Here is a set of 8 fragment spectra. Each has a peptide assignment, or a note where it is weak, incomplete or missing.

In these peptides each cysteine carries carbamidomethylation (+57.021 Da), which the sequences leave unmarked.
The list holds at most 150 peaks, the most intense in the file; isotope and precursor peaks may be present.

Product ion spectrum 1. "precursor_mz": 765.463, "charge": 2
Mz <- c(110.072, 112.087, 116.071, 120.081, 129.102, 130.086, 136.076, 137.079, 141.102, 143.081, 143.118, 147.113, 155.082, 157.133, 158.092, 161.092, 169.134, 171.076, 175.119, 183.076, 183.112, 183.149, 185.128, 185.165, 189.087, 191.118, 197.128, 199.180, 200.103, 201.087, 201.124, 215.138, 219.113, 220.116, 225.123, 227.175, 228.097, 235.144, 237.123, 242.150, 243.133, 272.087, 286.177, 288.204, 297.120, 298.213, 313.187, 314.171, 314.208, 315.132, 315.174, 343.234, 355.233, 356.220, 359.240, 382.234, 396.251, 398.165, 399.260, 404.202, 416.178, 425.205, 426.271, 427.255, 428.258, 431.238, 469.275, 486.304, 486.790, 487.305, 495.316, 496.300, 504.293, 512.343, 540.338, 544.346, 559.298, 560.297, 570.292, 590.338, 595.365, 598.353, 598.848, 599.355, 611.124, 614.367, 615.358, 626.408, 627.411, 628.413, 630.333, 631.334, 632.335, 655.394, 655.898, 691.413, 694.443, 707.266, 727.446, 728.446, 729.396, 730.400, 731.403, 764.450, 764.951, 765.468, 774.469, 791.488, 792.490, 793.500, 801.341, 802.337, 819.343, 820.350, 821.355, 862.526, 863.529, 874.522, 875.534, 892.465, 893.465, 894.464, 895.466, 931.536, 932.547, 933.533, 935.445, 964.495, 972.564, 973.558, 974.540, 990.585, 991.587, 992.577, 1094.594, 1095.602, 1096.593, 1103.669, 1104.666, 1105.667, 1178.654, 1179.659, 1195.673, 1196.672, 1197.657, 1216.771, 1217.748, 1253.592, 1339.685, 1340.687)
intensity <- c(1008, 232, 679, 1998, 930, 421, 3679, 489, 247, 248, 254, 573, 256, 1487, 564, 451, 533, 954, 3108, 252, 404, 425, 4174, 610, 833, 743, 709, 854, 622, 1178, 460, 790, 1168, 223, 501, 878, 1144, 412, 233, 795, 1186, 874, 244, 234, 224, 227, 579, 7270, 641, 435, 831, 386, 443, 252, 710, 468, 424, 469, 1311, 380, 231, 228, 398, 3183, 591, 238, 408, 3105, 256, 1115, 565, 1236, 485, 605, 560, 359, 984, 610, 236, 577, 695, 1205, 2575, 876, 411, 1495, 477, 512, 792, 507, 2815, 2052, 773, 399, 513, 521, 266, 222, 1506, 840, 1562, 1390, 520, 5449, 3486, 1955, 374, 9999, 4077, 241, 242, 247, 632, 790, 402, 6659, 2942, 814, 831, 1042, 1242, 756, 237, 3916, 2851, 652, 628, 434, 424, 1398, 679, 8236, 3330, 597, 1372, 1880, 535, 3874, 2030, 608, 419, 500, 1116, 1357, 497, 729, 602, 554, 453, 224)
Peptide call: LAELLQAPVVHALR [99%]
Calculated mass: 1528.9089 Da
Assigned peaks:
mz,ion
175.119,y1
288.204,y2
359.240,y3
496.300,y4
595.365,y5
791.488,y7
396.251,y7²⁺
862.526,y8
990.585,y9
1103.669,y10
185.128,b2
314.171,b3
427.255,b4
540.338,b5
158.092,y1-NH3
774.469,y7-NH3
973.558,y9-NH3
157.133,a2
286.177,a3
399.260,a4
512.343,a5
169.134,internal-PV-CO
183.076,internal-AE-H2O
197.128,internal-PV
199.180,internal-LL-CO
200.103,internal-QA
201.087,internal-AE
215.138,internal-EL-CO
225.123,internal-EL-H2O
227.175,internal-LL
242.150,internal-LQ
243.133,internal-EL
313.187,internal-LQA
355.233,internal-LLQ
356.220,internal-ELL
426.271,internal-LLQA
504.293,internal-PVVHA
110.072,imm. H
112.087,imm. R-NH3
315.174,b3+i
428.258,b4+i
792.490,y7+i
793.500,y7+2i
863.529,y8+i
991.587,y9+i
1104.666,y10+i
1105.667,y10+2i

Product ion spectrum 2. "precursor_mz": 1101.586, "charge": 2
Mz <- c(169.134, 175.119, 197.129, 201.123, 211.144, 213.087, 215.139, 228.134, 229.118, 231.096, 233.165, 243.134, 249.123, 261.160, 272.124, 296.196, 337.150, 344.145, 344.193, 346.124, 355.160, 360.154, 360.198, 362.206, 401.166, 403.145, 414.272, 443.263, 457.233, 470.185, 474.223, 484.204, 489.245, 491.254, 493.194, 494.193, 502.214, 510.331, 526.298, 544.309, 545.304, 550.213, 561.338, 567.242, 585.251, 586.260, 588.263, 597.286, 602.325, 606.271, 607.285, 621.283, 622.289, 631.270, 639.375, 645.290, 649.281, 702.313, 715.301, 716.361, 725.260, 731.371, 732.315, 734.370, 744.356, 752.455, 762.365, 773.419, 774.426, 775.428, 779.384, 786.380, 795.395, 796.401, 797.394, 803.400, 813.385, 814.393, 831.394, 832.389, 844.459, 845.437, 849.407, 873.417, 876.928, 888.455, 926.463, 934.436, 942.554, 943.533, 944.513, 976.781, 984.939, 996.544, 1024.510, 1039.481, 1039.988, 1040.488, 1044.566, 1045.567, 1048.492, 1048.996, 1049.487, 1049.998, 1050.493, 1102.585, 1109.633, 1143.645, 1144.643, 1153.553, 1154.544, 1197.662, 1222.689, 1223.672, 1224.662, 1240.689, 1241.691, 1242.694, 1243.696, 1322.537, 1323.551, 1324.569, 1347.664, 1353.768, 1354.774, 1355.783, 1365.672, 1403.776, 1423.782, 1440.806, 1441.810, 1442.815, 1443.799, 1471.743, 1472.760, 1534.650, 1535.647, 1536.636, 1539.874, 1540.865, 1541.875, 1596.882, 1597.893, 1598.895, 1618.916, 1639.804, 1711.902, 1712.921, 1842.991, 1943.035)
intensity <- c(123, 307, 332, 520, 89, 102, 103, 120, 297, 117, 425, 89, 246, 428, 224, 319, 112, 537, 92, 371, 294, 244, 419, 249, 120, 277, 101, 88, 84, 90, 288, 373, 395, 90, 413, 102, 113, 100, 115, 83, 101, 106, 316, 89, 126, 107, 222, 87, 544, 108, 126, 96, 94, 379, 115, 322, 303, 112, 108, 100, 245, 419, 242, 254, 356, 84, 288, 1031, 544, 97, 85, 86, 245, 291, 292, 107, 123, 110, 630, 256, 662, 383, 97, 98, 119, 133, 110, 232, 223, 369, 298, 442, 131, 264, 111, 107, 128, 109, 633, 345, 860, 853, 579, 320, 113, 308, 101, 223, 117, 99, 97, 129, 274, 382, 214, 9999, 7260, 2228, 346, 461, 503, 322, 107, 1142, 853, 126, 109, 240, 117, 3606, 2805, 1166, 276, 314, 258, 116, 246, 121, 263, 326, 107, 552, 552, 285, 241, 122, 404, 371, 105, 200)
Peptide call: IFTEDGVSIPVTVIEIEANR [99%]
Calculated mass: 2201.1580 Da
Assigned peaks:
mz,ion
175.119,y1
360.198,y3
489.245,y4
602.325,y5
731.371,y6
844.459,y7
943.533,y8
1044.566,y9
1143.645,y10
1240.689,y11
1353.768,y12
1440.806,y13
1539.874,y14
1596.882,y15
1711.902,y16
261.160,b2
362.206,b3
491.254,b4
606.271,b5
762.365,b7
849.407,b8
1842.991,b17
1222.689,y11-H2O
1223.672,y11-NH3
1423.782,y13-NH3
344.193,b3-H2O
588.263,b5-H2O
645.290,b6-H2O
744.356,b7-H2O
831.394,b8-H2O
233.165,a2
734.370,a7
169.134,internal-PV-CO
197.129,internal-PV
201.123,internal-SI
211.144,internal-IP
213.087,internal-TE-H2O
215.139,internal-IE-CO
231.096,internal-TE
243.134,internal-IE
249.123,internal-FT
272.124,internal-DGV
346.124,internal-TED
401.166,internal-EDGV
403.145,internal-TEDG
493.194,internal-FTED
510.331,internal-PVTVI
639.375,internal-PVTVIE
494.193,internal-FTED+i
1045.567,y9+i
1144.643,y10+i
1241.691,y11+i
1242.694,y11+2i
1243.696,y11+3i
1354.774,y12+i
1355.783,y12+2i
1441.810,y13+i
1442.815,y13+2i
1540.865,y14+i
1541.875,y14+2i
1597.893,y15+i
1598.895,y15+2i

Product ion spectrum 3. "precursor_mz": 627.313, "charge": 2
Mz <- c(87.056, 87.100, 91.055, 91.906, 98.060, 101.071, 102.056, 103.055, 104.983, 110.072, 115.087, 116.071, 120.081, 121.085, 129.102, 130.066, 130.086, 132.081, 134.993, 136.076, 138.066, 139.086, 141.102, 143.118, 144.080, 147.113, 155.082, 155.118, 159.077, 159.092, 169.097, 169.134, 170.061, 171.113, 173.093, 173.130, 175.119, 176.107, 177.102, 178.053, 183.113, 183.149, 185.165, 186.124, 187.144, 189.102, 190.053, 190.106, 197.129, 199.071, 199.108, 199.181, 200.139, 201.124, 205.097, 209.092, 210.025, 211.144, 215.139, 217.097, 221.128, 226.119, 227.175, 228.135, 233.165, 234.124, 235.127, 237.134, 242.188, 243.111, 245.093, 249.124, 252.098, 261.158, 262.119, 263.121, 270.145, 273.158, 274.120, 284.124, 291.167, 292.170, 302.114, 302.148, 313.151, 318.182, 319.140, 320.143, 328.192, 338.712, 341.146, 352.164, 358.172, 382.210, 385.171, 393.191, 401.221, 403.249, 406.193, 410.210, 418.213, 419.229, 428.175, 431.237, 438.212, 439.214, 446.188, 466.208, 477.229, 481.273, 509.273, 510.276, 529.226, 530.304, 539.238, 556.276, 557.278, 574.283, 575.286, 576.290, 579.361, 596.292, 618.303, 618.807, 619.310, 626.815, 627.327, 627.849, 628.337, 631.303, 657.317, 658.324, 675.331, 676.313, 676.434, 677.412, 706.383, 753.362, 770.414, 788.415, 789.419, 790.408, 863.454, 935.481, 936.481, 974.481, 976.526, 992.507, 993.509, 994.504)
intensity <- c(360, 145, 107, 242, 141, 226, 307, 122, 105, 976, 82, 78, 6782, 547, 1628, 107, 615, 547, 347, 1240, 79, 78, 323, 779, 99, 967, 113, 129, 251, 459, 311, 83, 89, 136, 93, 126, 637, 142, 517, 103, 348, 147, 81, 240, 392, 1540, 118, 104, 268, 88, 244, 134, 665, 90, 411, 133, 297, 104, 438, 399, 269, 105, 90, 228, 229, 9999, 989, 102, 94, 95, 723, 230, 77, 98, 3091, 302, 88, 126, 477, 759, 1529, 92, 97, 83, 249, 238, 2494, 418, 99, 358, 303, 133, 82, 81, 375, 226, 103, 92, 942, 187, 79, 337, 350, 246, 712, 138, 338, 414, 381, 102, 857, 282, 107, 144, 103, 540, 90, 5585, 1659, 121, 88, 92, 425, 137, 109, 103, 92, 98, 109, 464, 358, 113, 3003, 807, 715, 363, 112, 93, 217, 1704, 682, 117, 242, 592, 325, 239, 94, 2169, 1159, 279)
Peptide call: GFGFITPQDGSK [95%]
Calculated mass: 1252.6088 Da
Assigned peaks:
mz,ion
147.113,y1
291.167,y3
406.193,y4
631.303,y6
992.507,y9
205.097,b2
262.119,b3
129.102,y1-H2O
130.086,y1-NH3
273.158,y3-H2O
177.102,a2
234.124,a3
618.303,parent-H2O²⁺
171.113,internal-TP-CO
187.144,internal-IT-CO
197.129,internal-IT-H2O
199.108,internal-TP
215.139,internal-IT
226.119,internal-PQ
233.165,internal-FI-CO
261.158,internal-FI
318.182,internal-GFI
341.146,internal-PQD
352.164,internal-FGF
419.229,internal-GFIT
101.071,imm. Q
120.081,imm. F
121.085,imm. F+i
235.127,a3+i
263.121,b3+i
292.170,y3+i
618.807,parent-H2O²⁺+i
619.310,parent-H2O²⁺+2i
993.509,y9+i
994.504,y9+2i

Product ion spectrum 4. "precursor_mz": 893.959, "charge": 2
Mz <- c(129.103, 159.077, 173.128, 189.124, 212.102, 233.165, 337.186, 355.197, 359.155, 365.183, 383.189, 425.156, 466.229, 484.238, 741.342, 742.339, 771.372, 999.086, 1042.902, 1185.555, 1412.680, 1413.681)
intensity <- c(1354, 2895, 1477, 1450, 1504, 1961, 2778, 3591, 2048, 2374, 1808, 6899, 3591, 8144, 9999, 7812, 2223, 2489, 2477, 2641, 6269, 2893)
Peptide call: [Gln->pyro-Glu]-QASITQELTEIVSGASAV [60%] or other [40%]
Assigned peaks:
mz,ion
189.124,y2
383.189,b4
484.238,b5
741.342,b7
365.183,b4-H2O
466.229,b5-H2O
355.197,a4
159.077,internal-AS
359.155,internal-TQE
742.339,b7+i

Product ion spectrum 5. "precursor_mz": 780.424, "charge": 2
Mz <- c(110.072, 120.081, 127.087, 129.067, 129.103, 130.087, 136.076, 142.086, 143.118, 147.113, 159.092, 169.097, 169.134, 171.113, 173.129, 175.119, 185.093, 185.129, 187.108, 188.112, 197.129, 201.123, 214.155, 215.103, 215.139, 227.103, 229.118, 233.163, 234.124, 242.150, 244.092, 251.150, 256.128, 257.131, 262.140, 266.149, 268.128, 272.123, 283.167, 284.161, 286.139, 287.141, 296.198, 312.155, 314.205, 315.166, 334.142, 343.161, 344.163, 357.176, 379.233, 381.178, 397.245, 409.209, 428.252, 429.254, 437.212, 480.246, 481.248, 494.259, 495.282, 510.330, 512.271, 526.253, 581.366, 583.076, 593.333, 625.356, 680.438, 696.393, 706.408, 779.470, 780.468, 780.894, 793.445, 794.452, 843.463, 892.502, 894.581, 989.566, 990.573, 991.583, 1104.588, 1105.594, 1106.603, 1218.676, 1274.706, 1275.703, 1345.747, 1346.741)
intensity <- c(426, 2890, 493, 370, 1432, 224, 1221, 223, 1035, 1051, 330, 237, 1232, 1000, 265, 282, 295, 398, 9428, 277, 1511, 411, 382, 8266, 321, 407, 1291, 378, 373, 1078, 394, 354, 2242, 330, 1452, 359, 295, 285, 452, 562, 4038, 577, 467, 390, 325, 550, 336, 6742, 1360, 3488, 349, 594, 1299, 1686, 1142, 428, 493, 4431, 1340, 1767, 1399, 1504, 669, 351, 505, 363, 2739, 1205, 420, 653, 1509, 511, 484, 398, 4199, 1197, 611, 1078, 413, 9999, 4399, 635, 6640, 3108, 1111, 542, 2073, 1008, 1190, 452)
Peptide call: DVAGIDPVSLIAFDK [99%]
Calculated mass: 1558.8243 Da
Assigned peaks:
mz,ion
147.113,y1
262.140,y2
409.209,y3
480.246,y4
593.333,y5
706.408,y6
793.445,y7
989.566,y9
495.282,y9²⁺
1104.588,y10
1274.706,y12
1345.747,y13
215.103,b2
286.139,b3
343.161,b4
129.103,y1-H2O
130.087,y1-NH3
268.128,b3-H2O
187.108,a2
315.166,a4
129.067,internal-AG
143.118,internal-VA-CO
169.134,internal-PV-CO
171.113,internal-VA
173.129,internal-SL-CO
185.129,internal-IA
197.129,internal-PV
201.123,internal-SL
229.118,internal-ID
242.150,internal-AGI
266.149,internal-PVS-H2O
284.161,internal-PVS
296.198,internal-SLI-H2O
312.155,internal-DPV
314.205,internal-SLI
334.142,internal-AFD
357.176,internal-AGID
397.245,internal-PVSL
510.330,internal-PVSLI
581.366,internal-PVSLIA
120.081,imm. F
188.112,a2+i
287.141,b3+i
344.163,b4+i
481.248,y4+i
794.452,y7+i
990.573,y9+i
991.583,y9+2i
1105.594,y10+i
1106.603,y10+2i
1275.703,y12+i
1346.741,y13+i

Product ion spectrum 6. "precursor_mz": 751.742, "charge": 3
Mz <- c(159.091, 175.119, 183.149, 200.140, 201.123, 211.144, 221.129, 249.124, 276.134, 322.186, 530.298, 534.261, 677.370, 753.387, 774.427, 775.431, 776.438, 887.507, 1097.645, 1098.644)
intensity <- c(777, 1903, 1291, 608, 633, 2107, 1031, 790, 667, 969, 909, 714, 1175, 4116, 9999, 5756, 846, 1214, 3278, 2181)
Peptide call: TFFQVSDFIAPLIPFGLGAGR [90%]
Calculated mass: 2252.1994 Da
Assigned peaks:
mz,ion
175.119,y1
530.298,y6
677.370,y7
774.427,y8
887.507,y9
1097.645,y11
249.124,b2
221.129,a2
183.149,internal-PL-CO
211.144,internal-PL
276.134,internal-FQ
775.431,y8+i
776.438,y8+2i
1098.644,y11+i

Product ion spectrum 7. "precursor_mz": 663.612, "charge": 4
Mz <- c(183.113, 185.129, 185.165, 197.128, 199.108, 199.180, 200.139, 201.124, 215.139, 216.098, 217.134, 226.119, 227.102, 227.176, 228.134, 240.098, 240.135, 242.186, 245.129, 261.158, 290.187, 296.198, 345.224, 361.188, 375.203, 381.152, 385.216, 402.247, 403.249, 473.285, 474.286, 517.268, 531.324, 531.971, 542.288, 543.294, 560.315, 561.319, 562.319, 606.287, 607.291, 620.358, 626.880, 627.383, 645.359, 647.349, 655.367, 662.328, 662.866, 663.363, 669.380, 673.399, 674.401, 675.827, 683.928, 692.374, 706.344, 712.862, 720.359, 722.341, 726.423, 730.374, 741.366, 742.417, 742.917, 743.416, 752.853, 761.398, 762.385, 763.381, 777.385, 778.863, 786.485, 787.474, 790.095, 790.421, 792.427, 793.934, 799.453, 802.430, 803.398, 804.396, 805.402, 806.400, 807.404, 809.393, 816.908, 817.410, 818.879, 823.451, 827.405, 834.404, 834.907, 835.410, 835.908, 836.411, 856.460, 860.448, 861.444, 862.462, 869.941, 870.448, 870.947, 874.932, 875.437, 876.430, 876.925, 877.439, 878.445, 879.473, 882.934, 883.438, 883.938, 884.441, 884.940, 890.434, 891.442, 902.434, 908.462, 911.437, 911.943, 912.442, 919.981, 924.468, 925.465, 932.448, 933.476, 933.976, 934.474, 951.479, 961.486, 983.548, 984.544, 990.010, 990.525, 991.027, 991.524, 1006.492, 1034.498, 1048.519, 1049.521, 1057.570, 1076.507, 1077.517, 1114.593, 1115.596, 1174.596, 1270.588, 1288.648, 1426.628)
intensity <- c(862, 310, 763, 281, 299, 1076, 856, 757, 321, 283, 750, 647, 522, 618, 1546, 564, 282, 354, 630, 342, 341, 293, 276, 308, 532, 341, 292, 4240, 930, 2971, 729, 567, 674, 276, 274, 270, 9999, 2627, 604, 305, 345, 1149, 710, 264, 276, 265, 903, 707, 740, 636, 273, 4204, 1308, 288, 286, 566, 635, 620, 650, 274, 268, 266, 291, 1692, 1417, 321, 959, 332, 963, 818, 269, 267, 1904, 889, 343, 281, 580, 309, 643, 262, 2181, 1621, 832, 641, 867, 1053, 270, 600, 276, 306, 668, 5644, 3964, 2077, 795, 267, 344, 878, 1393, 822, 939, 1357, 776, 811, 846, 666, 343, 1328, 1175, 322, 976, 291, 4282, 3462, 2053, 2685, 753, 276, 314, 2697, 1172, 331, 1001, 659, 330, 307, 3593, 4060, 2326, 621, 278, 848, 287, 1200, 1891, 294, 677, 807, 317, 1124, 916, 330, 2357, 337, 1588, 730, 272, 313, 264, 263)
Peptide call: IKGFSGEDATPALHGADVVLISAGVAR [99%]
Calculated mass: 2650.4079 Da
Assigned peaks:
mz,ion
345.224,y3
402.247,y4
473.285,y5
560.315,y6
673.399,y7
786.485,y8
242.186,b2
834.404,b8
1006.492,b10
712.862,b14²⁺
741.366,b15²⁺
883.938,b18²⁺
933.476,b19²⁺
990.010,b20²⁺
385.216,y4-NH3
874.932,b18-H2O²⁺
924.468,b19-H2O²⁺
806.400,a8
183.113,internal-IS-H2O
185.129,internal-AL
199.108,internal-TP
199.180,internal-LI-CO
201.124,internal-IS
216.098,internal-SAG
227.176,internal-LI
228.134,internal-AGV
381.152,internal-HGAD
403.249,y4+i
474.286,y5+i
561.319,y6+i
562.319,y6+2i
674.401,y7+i
835.410,b8+i
836.411,b8+2i
875.437,b18-H2O²⁺+i
884.441,b18²⁺+i
884.940,b18²⁺+2i
933.976,b19²⁺+i
934.474,b19²⁺+2i

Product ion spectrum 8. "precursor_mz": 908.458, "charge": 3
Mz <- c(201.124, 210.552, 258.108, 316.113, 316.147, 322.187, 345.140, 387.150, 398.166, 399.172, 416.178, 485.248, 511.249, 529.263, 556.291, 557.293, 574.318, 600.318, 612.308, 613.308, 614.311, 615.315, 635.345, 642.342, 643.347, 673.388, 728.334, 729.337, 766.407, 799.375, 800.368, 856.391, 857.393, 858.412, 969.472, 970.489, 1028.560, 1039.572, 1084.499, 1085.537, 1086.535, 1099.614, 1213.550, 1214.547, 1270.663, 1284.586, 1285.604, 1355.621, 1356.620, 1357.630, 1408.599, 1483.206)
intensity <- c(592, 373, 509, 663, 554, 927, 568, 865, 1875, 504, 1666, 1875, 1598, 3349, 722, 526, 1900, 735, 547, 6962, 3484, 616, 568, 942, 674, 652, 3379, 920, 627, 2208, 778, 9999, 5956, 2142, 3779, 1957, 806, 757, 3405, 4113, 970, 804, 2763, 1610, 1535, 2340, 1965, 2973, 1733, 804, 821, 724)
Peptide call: SAGDALLQSIDLAVAAEELGADGAYFR [90%]
Calculated mass: 2722.3450 Da
Assigned peaks:
mz,ion
322.187,y2
485.248,y3
556.291,y4
613.308,y5
728.334,y6
799.375,y7
856.391,y8
969.472,y9
201.124,internal-SI
316.147,internal-SID
557.293,y4+i
614.311,y5+i
615.315,y5+2i
729.337,y6+i
857.393,y8+i

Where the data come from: Protease for the digest: trypsin. Instrument: Q Exactive HF, HCD.